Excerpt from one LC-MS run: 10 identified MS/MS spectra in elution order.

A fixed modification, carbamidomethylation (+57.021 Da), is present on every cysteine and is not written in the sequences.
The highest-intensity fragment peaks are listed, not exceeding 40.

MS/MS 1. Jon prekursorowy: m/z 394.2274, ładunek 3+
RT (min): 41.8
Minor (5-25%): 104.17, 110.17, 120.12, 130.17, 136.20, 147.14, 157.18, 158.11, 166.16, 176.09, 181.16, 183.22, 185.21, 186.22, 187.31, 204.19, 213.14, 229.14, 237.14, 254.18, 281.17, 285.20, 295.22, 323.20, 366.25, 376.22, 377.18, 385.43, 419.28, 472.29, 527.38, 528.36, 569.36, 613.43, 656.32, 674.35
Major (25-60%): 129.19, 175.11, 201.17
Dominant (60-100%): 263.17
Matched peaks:
ion	m/z
y1 +R	175.11
y4 +PSL	472.29
y5 +P	569.36
y5^2	285.20
b2 +DP	213.14
y1-H2O	157.18
y8-H2O^2	419.28
a2	185.21
Suggested sequence: DPITGKPPSLR
Assignment confidence: 90%
Runners-up: nothing close

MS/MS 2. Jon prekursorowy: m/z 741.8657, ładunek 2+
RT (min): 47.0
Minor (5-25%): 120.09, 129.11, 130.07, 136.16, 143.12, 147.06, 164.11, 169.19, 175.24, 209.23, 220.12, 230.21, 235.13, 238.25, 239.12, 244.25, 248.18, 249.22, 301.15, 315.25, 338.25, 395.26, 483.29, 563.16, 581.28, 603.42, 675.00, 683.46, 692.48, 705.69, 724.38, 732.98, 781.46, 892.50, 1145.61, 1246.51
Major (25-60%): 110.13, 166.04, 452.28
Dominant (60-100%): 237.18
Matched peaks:
ion	m/z
y1 +K	147.06
y2 +T	248.18
y3 +F	395.26
y4 +G	452.28
y5 +E	581.28
y7 +SI	781.46
y10 +SNY	1145.61
y11 +T	1246.51
y12^2 +H	692.48
b2 +VH	237.18
b3 +T	338.25
y1-H2O	129.11
y2-H2O	230.21
y12-H2O^2	683.46
b2-NH3	220.12
a2	209.23
prec-H2O^2	732.98
imm(H)	110.13
imm(F)	120.09
imm(Y)	136.16
Suggested sequence: VHTSNYSIEGFTK
Assignment confidence: 99%
Runners-up: nothing close

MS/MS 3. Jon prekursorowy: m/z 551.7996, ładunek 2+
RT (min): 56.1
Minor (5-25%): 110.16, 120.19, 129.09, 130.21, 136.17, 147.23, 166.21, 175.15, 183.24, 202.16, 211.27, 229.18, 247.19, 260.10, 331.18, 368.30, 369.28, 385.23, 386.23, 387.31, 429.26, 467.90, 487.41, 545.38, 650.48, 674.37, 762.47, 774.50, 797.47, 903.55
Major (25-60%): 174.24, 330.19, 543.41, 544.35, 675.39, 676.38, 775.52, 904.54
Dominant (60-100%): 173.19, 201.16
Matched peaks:
ion	m/z
y1 +R	175.15
y3 +PI	385.23
y6 +MGT	674.37
y7^2 +V	387.31
b2 +SL	201.16
b3 +E	330.19
b4 +V	429.26
y3-NH3	368.30
b8-H2O	797.47
a2	173.19
Suggested sequence: SLEVMGTPIR
Assignment confidence: 99%
Runners-up: nothing close

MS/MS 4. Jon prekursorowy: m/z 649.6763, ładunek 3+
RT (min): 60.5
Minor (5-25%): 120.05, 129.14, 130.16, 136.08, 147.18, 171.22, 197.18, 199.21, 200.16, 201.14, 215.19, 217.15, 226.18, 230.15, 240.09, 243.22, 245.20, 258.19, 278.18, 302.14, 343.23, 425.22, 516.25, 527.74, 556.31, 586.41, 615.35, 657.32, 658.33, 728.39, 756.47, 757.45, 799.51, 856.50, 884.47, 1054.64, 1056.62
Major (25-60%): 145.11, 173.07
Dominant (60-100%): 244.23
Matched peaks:
ion	m/z
y1 +K	147.18
y2 +P	244.23
y6	728.39
y7 +A	799.51
y9^3 +NI	343.23
b2 +TA	173.07
b3 +E	302.14
y1-H2O	129.14
y2-H2O	226.18
a2	145.11
imm(Y)	136.08
Suggested sequence: TAEQYNITNIAQLKDPK
Assignment confidence: 90%
Runners-up: nothing close

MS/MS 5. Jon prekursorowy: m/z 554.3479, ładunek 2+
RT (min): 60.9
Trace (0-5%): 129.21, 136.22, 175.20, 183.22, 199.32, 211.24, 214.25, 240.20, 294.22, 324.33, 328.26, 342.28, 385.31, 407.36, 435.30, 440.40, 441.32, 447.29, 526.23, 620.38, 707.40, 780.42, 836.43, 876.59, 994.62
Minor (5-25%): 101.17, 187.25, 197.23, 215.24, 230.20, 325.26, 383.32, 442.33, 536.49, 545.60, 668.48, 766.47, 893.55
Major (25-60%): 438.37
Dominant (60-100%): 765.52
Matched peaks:
ion	m/z
y1 +R	175.20
y3 +PL	385.31
y4 +G	442.33
y6 +II	668.48
y7 +P	765.52
y7^2	383.32
y8 +Q	893.55
y8^2	447.29
y9 +T	994.62
b2 +IT	215.24
b4 +QP	440.40
y8-NH3	876.59
b2-H2O	197.23
b3-H2O	325.26
b5-NH3	536.49
a2	187.25
y7 isotope	766.47
Suggested sequence: ITQPIIGPLR
Assignment confidence: 99%
Runners-up: nothing close

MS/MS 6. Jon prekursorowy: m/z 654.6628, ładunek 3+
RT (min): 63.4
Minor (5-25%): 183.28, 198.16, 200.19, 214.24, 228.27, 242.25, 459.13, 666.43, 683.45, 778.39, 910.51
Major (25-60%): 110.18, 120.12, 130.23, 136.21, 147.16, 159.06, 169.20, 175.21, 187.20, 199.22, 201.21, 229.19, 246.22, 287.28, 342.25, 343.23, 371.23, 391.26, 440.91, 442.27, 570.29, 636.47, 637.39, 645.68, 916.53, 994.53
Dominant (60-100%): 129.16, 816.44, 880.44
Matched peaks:
ion	m/z
y1 +R	175.21
y7	880.44
y7^2	440.91
b2 +VE	229.19
b4 +NV	442.27
b5 +Q	570.29
b6 +I	683.45
b6^2	342.25
b6-NH3	666.43
b7-H2O	778.39
a2	201.21
imm(F)	120.12
Suggested sequence: VENVQILSAQPANM[Oxidation]FER
Assignment confidence: 90%
Runners-up: nothing close

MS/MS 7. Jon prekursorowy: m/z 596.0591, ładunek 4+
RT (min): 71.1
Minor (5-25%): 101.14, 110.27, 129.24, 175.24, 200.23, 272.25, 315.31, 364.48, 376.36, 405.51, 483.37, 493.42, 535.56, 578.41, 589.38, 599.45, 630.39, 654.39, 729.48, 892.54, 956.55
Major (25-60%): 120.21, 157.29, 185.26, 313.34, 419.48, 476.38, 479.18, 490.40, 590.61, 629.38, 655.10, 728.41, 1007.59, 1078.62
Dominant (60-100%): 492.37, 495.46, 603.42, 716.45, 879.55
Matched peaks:
ion	m/z
y1 +R	175.24
y4 +PYG	492.37
y5 +H	629.38
y5^2	315.31
y6 +V	728.41
y8 +DI	956.55
y9^2 +L	535.56
y10^2 +Q	599.45
b2 +SP	185.26
y10-H2O^2	590.61
y11-H2O^2	654.39
a2 or y1-H2O	157.29
imm(H)	110.27
imm(F)	120.21
y5 isotope	630.39
y6 isotope	729.48
Suggested sequence: SPFIHQQFAQQLDIVHPYGR
Assignment confidence: 99%
Runners-up: nothing close

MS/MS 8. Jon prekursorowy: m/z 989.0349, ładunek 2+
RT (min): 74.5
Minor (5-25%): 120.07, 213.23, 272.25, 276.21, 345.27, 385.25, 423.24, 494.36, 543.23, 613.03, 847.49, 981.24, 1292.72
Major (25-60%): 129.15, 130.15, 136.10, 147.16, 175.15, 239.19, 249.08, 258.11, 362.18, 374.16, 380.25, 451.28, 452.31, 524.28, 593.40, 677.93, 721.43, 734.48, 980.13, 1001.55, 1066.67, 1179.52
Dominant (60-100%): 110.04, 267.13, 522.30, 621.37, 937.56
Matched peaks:
ion	m/z
y1 +R	175.15
y10	1001.55
b2 +HE	267.13
b3 +I	380.25
b4 +A	451.28
b5 +A	522.30
b6 +V	621.37
b7 +I	734.48
b8 +L	847.49
b2-H2O	249.08
b3-H2O	362.18
a2	239.19
a4	423.24
a5	494.36
a6	593.40
prec-H2O^2	980.13
Suggested sequence: HEIAAVILEPIVQGAGGM[Oxidation]R
Assignment confidence: 99%
Runners-up: nothing close

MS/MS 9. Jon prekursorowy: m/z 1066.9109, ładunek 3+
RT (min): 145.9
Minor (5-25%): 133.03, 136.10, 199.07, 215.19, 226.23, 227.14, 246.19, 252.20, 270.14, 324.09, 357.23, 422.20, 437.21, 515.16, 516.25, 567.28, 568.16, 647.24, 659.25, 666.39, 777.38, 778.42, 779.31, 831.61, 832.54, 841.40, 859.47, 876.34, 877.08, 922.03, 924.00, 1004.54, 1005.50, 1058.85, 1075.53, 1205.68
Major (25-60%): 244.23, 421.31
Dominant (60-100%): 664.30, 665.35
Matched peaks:
ion	m/z
y2 +PK	244.23
y5 +PPE	567.28
y6 +P	664.30
y7 +L	777.38
y9 +NL	1004.54
y10 +A	1075.53
b6	659.25
b8 +TV	859.47
y2-NH3	227.14
y6-NH3	647.24
b8-H2O	841.40
imm(Y)	136.10
y7 isotope	778.42
Suggested sequence: YGLPEVTVSSLSLYTSAILEANLLPPPEPK
Assignment confidence: 90%
Runners-up: nothing close

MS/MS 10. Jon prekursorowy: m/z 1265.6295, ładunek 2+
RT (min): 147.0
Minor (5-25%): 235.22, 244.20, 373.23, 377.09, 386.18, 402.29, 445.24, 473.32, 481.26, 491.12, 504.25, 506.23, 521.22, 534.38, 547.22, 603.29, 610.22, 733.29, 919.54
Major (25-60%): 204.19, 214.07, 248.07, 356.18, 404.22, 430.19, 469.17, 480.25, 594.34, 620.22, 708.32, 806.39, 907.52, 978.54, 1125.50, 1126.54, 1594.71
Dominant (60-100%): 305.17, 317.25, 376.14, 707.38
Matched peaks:
ion	m/z
y2 +GK	204.19
y3 +L	317.25
y4 +Y	480.25
y5 +N	594.34
y6 +L	707.38
y7 +V	806.39
y8 +T	907.52
y9 +A	978.54
y10 +F	1125.50
b2 +SC	248.07
b3 +G	305.17
b4 +V	404.22
b5 +S	491.12
b4-H2O	386.18
b5-H2O	473.32
b6-H2O	620.22
b7-H2O	733.29
b9-H2O	919.54
a4	376.14
a6	610.22
y6 isotope	708.32
Suggested sequence: SCGVSFLDAPEEIFATVLNYLGK
Assignment confidence: 99%
Runners-up: nothing close

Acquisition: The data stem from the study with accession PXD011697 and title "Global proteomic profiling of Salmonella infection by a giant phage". The sample is from Salmonella phage SPN3US. Experimental condition: material: cells; medium: M9CA medium with glucose. The digest was prepared with trypsin. The experiment used Orbitrap Fusion Lumos as its mass spectrometer. Fragment tolerance: 0.5 m/z.